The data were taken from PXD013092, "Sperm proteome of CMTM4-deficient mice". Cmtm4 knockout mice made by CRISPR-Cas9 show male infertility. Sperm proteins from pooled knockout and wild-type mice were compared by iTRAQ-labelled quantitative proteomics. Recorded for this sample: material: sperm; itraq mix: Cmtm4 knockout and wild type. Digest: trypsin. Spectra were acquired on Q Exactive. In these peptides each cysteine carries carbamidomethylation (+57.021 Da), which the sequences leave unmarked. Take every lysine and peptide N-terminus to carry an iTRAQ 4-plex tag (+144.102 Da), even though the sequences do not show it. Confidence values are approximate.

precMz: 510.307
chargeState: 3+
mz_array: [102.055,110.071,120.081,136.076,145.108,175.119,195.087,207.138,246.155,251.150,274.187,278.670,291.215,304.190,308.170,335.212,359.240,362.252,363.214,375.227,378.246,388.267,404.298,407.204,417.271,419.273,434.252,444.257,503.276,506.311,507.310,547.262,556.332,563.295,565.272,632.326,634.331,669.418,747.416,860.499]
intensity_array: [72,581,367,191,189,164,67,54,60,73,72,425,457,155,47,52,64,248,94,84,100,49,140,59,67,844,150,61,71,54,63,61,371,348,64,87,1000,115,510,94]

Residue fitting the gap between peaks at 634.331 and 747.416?
The distance between the peaks is 113.085, which fits the residue mass of leucine or isoleucine (L/I), 113.084.

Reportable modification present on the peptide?
No modifications to list.

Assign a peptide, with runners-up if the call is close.
AFAEALLLHGAK 99%

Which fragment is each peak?
102.06 immonium E, 110.07 immonium H, 120.08 immonium F, 145.11 whole tag, 195.09 HG internal, 251.15 LH internal, 274.19 y1-NH3, 278.67 y4(2+), 291.22 y1, 308.17 LHG internal, 335.21 y5(2+), 362.25 y2, 363.21 b2, 419.27 y3, 434.25 b3, 556.33 y4, 563.30 b4, 634.33 b5, 669.42 y5, 747.42 b6, 860.50 b7

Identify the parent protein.
15-hydroxyprostaglandin dehydrogenase [NAD(+)] (Hpgd, Q8VCC1), residues 20 to 31.

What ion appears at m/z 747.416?
Peak at m/z 747.416, assigned b6: the first 6 residues (AFAEAL), charge 1+.

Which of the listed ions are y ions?
y1, y2, y3, y4 and y5.